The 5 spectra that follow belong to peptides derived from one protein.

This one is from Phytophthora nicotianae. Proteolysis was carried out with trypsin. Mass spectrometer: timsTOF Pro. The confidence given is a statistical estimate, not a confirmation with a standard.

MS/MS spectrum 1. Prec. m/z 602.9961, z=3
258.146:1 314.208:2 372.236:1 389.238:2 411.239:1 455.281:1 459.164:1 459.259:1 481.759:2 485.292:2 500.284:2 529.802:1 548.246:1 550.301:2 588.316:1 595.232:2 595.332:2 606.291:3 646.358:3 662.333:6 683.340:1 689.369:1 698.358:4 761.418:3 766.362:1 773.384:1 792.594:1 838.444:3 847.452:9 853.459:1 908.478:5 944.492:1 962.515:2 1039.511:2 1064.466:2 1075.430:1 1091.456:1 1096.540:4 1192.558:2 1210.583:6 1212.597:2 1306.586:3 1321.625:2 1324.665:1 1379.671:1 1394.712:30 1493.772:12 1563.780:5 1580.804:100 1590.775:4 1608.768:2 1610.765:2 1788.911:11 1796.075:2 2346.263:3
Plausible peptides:
#1 LLSVAINGMFDKEELK	secure
Peak identities:
mz,ion
258.146,internal KE
314.208,b3
389.238,y3
662.333,y11^2+
761.418,y6
838.444,y15-18^2+
847.452,y15^2+
908.478,y7
1039.511,y8
1096.540,y9
1192.558,y10-18
1210.583,y10
1394.712,y12
1493.772,y13
1563.780,y14-17
1580.804,y14

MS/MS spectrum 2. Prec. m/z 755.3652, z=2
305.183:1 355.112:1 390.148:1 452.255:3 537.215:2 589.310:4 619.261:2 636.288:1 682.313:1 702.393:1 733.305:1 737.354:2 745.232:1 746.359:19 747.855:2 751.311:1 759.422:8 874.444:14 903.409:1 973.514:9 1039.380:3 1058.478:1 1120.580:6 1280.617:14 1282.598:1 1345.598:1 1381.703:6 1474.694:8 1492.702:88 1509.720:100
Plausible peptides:
#1 QTC(+57.02)FVDGLHFSAK	secure
Peak identities:
mz,ion
305.183,y3
390.148,b3
452.255,y4
537.215,b4
589.310,y5
619.261,b5-17
636.288,b5
682.313,b12^2+
702.393,y6
733.305,b6-18
746.359,precursor-18^2+
751.311,b6
759.422,y7
874.444,y8
903.409,b8-18
973.514,y9
1058.478,b9
1120.580,y10
1280.617,y11
1345.598,b12-18
1509.720,precursor

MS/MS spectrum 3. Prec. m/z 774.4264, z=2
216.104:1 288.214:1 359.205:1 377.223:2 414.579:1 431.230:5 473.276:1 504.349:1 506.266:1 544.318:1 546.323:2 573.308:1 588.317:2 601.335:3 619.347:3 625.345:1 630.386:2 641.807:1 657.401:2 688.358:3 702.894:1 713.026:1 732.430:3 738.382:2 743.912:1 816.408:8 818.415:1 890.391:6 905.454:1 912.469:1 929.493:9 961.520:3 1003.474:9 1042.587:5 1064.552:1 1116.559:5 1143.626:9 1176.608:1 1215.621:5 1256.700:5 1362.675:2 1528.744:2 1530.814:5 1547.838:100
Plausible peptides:
#1 SGFITLLQNHYVR	secure
Peak identities:
mz,ion
506.266,b5
601.335,b6-18
619.347,b6
688.358,y5
732.430,b7
816.408,y6
912.469,y7-17
929.493,y7
1042.587,y8
1143.626,y9
1256.700,y10
1547.838,precursor

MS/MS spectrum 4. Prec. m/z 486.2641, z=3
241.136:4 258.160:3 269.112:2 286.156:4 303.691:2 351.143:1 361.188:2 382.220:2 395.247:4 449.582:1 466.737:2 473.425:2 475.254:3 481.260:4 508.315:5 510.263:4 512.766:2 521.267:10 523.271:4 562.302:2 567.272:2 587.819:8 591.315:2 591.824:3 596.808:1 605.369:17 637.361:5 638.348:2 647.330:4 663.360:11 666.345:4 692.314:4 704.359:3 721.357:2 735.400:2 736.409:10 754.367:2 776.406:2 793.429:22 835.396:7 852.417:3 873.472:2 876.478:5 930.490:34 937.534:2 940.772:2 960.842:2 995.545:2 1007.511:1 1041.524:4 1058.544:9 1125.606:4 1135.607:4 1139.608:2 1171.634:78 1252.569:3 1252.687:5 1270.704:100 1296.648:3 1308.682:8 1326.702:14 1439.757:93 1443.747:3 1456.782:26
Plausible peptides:
#1 WVLQHGMPIFTK	secure
Peak identities:
mz,ion
258.160,a2
286.156,b2
508.315,y4
521.267,y9-17^2+
523.271,b9-17^2+
596.808,b10-17^2+
605.369,y5
647.330,b5-17
704.359,b6-17
736.409,y6
776.406,y7-17
793.429,y7
835.396,b7-17
852.417,b7
930.490,y8
1041.524,y9-17
1058.544,y9
1171.634,y10
1252.687,y11-18
1270.704,y11
1456.782,precursor

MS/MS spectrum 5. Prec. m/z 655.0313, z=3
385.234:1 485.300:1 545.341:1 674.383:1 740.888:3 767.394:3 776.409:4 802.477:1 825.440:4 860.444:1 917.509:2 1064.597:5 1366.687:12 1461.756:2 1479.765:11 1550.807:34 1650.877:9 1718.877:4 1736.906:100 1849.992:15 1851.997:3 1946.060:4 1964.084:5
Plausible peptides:
#1 LLSVAINGMFDKEELKR	secure
Peak identities:
mz,ion
545.341,y4
674.383,y5
767.394,y13-17^2+
802.477,y6
825.440,y14^2+
860.444,y15-17^2+
917.509,y7
1366.687,y11
1461.756,y12-18
1479.765,y12
1550.807,y13
1736.906,y15
1849.992,y16

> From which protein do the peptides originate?
Isoamyl acetate-hydrolyzing esterase 1 (AM587_10006427, W2MNL8).

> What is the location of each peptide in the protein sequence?
SGFITLLQNHYVR (30-42), WVLQHGMPIFTK (58-69), QTCFVDGLHFSAK (184-196), LLSVAINGMFDKEELK (204-219), LLSVAINGMFDKEELKR (204-220).

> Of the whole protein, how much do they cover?
That is 55 of 244 residues, so 23%.